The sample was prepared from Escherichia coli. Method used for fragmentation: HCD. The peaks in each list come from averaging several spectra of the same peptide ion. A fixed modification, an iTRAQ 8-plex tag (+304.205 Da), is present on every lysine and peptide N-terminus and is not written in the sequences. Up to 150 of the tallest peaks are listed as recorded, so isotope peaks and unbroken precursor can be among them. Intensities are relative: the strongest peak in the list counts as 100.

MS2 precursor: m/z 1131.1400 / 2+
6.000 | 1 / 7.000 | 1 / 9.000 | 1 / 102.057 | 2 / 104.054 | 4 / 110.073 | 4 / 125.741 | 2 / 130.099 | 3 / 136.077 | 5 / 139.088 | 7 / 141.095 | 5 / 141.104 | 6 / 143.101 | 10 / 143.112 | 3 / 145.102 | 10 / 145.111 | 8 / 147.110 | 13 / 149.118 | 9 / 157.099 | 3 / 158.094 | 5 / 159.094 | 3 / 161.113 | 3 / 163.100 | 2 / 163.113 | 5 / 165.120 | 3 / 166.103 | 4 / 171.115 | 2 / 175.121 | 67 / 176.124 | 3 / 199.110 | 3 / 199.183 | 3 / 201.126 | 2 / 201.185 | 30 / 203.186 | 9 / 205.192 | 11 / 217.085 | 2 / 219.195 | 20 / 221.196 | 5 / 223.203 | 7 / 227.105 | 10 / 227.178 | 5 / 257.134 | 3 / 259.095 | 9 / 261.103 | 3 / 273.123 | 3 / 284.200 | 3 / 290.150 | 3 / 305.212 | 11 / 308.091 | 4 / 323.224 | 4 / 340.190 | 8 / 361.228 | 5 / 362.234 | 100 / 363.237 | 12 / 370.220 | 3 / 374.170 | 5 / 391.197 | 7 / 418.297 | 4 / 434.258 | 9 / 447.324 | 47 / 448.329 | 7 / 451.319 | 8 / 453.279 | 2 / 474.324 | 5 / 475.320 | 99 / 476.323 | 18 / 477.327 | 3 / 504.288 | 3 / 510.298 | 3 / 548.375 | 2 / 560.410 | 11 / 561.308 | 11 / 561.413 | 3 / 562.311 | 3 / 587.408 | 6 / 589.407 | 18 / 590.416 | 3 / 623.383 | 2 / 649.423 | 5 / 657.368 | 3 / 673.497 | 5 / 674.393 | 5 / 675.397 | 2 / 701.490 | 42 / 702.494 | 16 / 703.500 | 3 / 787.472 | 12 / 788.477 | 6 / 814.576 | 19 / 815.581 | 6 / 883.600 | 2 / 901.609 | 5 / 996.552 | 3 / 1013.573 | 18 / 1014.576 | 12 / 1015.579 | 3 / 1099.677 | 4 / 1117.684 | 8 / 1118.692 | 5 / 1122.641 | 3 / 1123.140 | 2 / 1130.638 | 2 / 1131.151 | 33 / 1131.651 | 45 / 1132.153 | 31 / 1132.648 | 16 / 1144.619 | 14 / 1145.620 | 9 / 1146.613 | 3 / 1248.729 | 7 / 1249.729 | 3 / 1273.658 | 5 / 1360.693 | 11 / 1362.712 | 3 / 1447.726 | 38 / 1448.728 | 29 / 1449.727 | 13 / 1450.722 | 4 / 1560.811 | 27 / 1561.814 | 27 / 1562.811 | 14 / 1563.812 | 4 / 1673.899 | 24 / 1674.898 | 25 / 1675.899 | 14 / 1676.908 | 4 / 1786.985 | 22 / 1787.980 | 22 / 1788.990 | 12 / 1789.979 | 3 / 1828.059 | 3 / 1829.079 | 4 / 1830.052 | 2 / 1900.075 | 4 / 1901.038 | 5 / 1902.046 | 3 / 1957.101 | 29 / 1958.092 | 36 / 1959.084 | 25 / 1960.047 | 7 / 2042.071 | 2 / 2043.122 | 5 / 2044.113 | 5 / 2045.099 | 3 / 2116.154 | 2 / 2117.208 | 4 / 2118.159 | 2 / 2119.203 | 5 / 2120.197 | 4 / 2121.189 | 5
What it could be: {"GIIIISSEMPELLGITDR": "99%"}
Modifications: only the fixed ones
Intensity explained: 72%
Bond coverage: 16 of 17
Organism: Escherichia coli
Order taken from the database: P10-E11
Peak labels: 175.121: y1, 290.150: y2, 391.197: y3, 504.288: y4, 561.308: y5, 674.393: y6, 787.472: y7, 1013.573: y9, 1144.619: y10, 1273.658: y11, 1360.693: y12, 1447.726: y13, 1560.811: y14, 1673.899: y15, 1786.985: y16, 1900.075: y17, 362.234: b1, 475.320: b2, 701.490: b4, 814.576: b5, 901.609: b6, 1117.684: b8, 1248.729: b9, 158.094: y1-NH3, 273.123: y2-NH3, 374.170: y3-NH3, 657.368: y6-NH3, 996.552: y9-NH3, 883.600: b6-H2O, 1099.677: b8-H2O, 447.324: a2, 560.410: a3, 673.497: a4, 1122.641: precursor-NH3^2+, 1131.151: precursor^2+, 171.115: LG internal, 199.110: PE-CO internal, 199.183: II-CO internal, 201.126: IS internal, 217.085: SE internal, 227.105: PE internal, 227.178: II internal, 284.200: LLG internal, 340.190: PEL internal, 453.279: PELL internal, 510.298: PELLG internal, 623.383: PELLGI internal, 102.057: immonium E, 104.054: immonium M, 305.212: cleaved tag, 176.124: y1 isotope, 363.237: b1 isotope, 448.329: a2 isotope, 476.323: b2 isotope, 477.327: b2 2nd isotope, 561.413: a3 isotope, 562.311: y5 isotope, 675.397: y6 isotope, 702.494: b4 isotope, 703.500: b4 2nd isotope, 788.477: y7 isotope, 815.581: b5 isotope, 1014.576: y9 isotope, 1015.579: y9 2nd isotope, 1118.692: b8 isotope, 1123.140: precursor-NH3^2+ isotope, 1131.651: precursor^2+ isotope, 1132.153: precursor^2+ 2nd isotope, 1132.648: precursor^2+ 3rd isotope, 1145.620: y10 isotope, 1146.613: y10 2nd isotope, 1249.729: b9 isotope, 1448.728: y13 isotope, 1449.727: y13 2nd isotope, 1450.722: y13 3rd isotope, 1561.814: y14 isotope, 1562.811: y14 2nd isotope, 1563.812: y14 3rd isotope, 1674.898: y15 isotope, 1675.899: y15 2nd isotope, 1676.908: y15 3rd isotope, 1787.980: y16 isotope, 1788.990: y16 2nd isotope, 1789.979: y16 3rd isotope